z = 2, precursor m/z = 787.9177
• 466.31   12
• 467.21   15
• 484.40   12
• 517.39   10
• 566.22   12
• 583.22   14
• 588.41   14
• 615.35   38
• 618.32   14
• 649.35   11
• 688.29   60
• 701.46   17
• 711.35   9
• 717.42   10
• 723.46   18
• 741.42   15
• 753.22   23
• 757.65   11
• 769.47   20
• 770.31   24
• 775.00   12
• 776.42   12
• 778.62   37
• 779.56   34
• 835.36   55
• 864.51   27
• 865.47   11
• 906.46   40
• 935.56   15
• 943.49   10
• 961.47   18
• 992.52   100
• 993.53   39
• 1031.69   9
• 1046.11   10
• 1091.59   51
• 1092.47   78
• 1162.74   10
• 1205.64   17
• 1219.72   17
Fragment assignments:
992.52 → y10
1091.59 → y11
993.53 → y10 isotope
778.62 → precursor-H2O++
864.51 → y8
1219.72 → y13
701.46 → y7
467.21 → b6-NH3
935.56 → y9
588.41 → y6
583.22 → b7
566.22 → b7-NH3
466.31 → b6-H2O
865.47 → y8 isotope
517.39 → y5
1162.74 → y12
711.35 → b9
Candidate: SPGNGAVGAYLALTGAR, confident, 99%
Modifications: none | Formula: C68H111N21O22 | Calculated monoisotopic mass: 1573.8213 Da | Intensity explained: 43% | Cleavages seen: 9 of 16 | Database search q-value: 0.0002 | Protein match: 3-hydroxyisobutyryl-CoA hydrolase (KP509_05G060800, A0A8T2UTW4) | Location: 177-193 | Observed mass: 1573.821 Da

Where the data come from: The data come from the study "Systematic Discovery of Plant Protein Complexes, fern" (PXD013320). The sample was taken from Ceratopteris richardii. Peptides were produced with trypsin as the protease. The mass spectrometer was Orbitrap Fusion. The fragment scans are low resolution (about ±0.5 m/z).